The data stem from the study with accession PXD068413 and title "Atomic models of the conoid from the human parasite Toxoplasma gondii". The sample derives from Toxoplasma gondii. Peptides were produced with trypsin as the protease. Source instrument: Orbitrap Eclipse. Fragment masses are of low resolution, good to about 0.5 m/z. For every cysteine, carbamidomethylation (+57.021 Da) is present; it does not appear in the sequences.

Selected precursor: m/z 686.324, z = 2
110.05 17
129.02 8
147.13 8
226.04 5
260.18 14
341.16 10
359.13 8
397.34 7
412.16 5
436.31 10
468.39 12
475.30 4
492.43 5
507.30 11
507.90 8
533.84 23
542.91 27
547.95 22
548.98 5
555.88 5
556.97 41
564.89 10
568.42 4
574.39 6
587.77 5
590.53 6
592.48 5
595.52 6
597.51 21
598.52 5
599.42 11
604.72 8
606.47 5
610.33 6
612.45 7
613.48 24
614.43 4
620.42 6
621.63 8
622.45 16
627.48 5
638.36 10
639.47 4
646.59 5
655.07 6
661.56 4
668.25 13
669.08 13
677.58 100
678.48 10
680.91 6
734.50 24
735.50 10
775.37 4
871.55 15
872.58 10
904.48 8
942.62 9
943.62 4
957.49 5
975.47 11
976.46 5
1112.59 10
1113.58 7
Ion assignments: 110.05 -> immonium H; 147.13 -> y(1); 260.18 -> y(2); 341.16 -> b(3)-H2O; 359.13 -> b(3); 397.34 -> y(3); 412.16 -> b(4)-H2O; 436.31 -> y(7)++; 468.39 -> y(4); 507.30 -> y(9)++; 555.88 -> y(10)-H2O++; 556.97 -> b(10)++; 564.89 -> y(10)++; 597.51 -> y(5); 598.52 -> y(5) M+1; 610.33 -> a(6); 620.42 -> b(6)-H2O; 638.36 -> b(6); 639.47 -> b(6) M+1; 677.58 -> precursor-H2O++; 734.50 -> y(6); 735.50 -> y(6) M+1; 775.37 -> b(7); 871.55 -> y(7); 872.58 -> y(7) M+1; 904.48 -> b(8); 942.62 -> y(8); 943.62 -> y(8) M+1; 957.49 -> b(9)-H2O; 975.47 -> b(9); 976.46 -> b(9) M+1; 1112.59 -> b(10); 1113.58 -> b(10) M+1
Ranked matches:
- ENDAAHHEAHLK: confident, 99%
Modifications: none
Formula: C57H86N20O20
Calculated mass: 1370.6327 Da
Intensity explained: 60%
Backbone bonds with an ion: 10 of 11
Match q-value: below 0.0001
Protein match: Ribosomal protein RPL21 (RPL21, A0A125YMU0)
Protein positions: 111-122
Taxon: Toxoplasma gondii